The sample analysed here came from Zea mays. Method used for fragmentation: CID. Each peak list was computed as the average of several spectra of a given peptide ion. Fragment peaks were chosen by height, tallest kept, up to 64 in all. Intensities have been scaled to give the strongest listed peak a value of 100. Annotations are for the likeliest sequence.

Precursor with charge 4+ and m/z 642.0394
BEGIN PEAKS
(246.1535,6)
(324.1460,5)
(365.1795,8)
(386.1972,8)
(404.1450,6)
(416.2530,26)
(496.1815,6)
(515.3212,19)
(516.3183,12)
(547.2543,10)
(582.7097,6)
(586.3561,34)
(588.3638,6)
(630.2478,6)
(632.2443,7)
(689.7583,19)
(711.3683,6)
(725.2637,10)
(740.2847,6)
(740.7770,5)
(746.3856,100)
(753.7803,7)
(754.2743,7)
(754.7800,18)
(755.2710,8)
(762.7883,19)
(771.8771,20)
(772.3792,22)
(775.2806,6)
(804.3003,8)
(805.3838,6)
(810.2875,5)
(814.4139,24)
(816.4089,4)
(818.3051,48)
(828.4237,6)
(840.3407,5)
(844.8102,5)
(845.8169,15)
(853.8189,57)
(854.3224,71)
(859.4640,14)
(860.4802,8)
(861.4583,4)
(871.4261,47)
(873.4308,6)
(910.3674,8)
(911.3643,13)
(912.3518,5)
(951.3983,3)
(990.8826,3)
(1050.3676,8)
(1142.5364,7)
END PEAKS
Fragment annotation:
m/z 246.1535: y2 +AR
m/z 416.2530: y4 +GL
m/z 515.3212: y5 +V
m/z 586.3561: y6 +A
m/z 746.3856: y7 +C(cam)
m/z 859.4640: y8 +I
m/z 496.1815: b4
m/z 1050.3676: b8
m/z 582.7097: b9++ +N
m/z 632.2443: b10++ +V
m/z 689.7583: b11++ +D
m/z 754.2743: b12++ +E
m/z 818.3051: b13++ +Q
m/z 853.8189: b14++ +A
m/z 910.3674: b15++ +I
m/z 365.1795: y7-NH3++
m/z 844.8102: b14-H2O++
m/z 516.3183: y5 M+1
m/z 854.3224: b14++ M+1
m/z 860.4802: y8 M+1
Match: WDGHC(cam)QEHNVDEQAIC(cam)AVGLAR (confidence 0.99)
Modified residues: carbamidomethylation on C5 and carbamidomethylation on C16
Chemical formula: C106H161N35O36S2
Calculated monoisotopic mass: 2564.1285 Da
Bonds covered: 13 of 21